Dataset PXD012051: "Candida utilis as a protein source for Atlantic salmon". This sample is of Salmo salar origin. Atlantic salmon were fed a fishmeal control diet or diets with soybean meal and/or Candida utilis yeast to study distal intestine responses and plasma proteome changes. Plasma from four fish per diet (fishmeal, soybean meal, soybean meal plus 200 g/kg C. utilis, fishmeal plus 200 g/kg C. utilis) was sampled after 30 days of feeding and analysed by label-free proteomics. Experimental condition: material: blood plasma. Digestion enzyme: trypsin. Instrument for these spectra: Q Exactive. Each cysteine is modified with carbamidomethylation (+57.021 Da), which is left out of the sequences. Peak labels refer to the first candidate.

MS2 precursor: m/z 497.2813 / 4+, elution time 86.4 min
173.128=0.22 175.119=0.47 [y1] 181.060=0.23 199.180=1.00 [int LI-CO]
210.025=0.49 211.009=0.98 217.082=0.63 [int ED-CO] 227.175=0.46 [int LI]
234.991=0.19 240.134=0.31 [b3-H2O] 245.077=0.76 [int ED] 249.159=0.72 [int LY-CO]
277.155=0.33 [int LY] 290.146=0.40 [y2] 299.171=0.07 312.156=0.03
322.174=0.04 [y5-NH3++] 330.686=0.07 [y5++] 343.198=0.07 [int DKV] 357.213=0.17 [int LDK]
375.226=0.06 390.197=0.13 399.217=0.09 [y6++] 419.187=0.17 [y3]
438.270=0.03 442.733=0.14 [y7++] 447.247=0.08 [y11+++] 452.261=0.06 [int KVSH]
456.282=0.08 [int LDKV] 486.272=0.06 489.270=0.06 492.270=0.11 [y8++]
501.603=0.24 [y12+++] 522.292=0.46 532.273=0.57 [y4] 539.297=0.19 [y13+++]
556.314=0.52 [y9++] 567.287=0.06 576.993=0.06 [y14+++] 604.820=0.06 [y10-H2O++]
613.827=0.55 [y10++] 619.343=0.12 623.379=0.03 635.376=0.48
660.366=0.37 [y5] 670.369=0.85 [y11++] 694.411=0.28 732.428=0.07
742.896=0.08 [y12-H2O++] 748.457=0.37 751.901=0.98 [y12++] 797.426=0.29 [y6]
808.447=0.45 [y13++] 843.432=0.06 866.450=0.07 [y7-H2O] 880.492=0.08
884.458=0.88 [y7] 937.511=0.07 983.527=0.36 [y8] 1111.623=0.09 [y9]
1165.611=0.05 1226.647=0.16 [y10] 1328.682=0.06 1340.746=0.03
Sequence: GSLILYLDKVSHKLEDR, probability 0.99
Error: +0.8 ppm; Bond coverage: 14 of 16; Order taken from the database: G1-L3